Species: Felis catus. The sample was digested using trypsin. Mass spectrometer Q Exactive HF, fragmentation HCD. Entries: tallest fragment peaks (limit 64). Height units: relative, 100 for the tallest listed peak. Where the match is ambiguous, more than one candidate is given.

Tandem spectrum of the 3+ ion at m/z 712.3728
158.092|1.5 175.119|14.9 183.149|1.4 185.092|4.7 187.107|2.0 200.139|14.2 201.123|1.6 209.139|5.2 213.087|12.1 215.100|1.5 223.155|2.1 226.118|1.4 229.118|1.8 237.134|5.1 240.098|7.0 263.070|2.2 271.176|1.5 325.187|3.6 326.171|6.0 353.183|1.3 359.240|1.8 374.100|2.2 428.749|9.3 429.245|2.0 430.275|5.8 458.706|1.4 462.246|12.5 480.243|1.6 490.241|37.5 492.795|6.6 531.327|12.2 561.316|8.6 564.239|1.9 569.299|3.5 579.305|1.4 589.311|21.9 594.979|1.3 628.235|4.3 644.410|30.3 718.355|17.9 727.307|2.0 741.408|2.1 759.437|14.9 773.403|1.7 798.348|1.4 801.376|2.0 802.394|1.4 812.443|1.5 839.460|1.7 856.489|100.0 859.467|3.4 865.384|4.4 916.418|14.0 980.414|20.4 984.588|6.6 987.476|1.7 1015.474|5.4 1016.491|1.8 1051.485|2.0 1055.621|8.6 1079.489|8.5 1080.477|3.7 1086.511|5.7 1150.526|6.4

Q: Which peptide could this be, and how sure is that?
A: QQIHVEMDVAKPDLTAALR - 99%

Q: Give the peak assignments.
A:
ion	m/z
y1	175.119
y3	359.240
y4	430.275
y5	531.327
y6	644.410
y7	759.437
y8	856.489
y8^2	428.749
y9	984.588
y9^2	492.795
y10	1055.621
y1-NH3	158.092
y2-NH3	271.176
y8-NH3	839.460
b2-NH3	240.098
b3-NH3	353.183
b4-NH3	490.241
b5-NH3	589.311
b6-NH3	718.355
int(PD-CO)	185.092
int(AK)	200.139
int(VE-CO)	201.123
int(HV-CO)	209.139
int(PD)	213.087
int(VE)	229.118
int(HV)	237.134
int(PDL)	326.171

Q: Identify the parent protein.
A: Glial fibrillary acidic protein (GFAP, A0ABI7WV05), residues 218 to 236.

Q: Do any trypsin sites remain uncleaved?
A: Missed sites: 0.